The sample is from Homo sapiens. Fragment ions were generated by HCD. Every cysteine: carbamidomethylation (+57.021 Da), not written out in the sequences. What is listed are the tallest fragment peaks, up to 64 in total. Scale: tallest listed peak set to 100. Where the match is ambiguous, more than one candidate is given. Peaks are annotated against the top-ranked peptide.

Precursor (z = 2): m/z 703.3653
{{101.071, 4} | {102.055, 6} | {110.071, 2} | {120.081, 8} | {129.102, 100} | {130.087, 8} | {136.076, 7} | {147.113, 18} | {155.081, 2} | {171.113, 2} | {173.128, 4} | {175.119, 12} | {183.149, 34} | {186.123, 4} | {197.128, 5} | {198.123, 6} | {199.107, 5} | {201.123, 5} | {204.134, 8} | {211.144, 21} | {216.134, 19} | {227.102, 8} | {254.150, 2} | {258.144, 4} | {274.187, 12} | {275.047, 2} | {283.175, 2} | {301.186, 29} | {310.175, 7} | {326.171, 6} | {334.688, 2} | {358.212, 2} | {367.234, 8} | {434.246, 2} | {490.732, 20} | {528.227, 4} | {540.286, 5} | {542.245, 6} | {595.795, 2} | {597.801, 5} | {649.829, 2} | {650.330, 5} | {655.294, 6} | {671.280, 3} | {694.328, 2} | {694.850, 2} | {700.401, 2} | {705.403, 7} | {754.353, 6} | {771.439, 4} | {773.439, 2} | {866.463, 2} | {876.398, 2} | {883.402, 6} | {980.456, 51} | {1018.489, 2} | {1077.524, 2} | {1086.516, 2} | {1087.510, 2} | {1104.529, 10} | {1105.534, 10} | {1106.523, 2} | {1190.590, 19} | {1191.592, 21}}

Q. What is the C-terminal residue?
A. That is lysine (K).

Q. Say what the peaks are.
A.
102.055 imm. E
129.102 y(1)-H2O
130.087 y(1)-NH3
136.076 imm. Y
147.113 y(1)
198.123 b(2)-H2O
199.107 b(2)-NH3
216.134 b(2)
310.175 y(2)
326.171 PEV internal
490.732 y(8)++
542.245 PEVTD internal
595.795 y(10)++
655.294 y(5)
694.850 parent-NH3++
754.353 y(6)
883.402 y(7)
980.456 y(8)
1190.590 y(10)
1191.592 y(10) M+1

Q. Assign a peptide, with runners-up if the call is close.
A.
#1 SKPLPEVTDEYK (near certain, 99%)

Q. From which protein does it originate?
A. Lupus La protein (SSB, P05455), residues 94 to 105.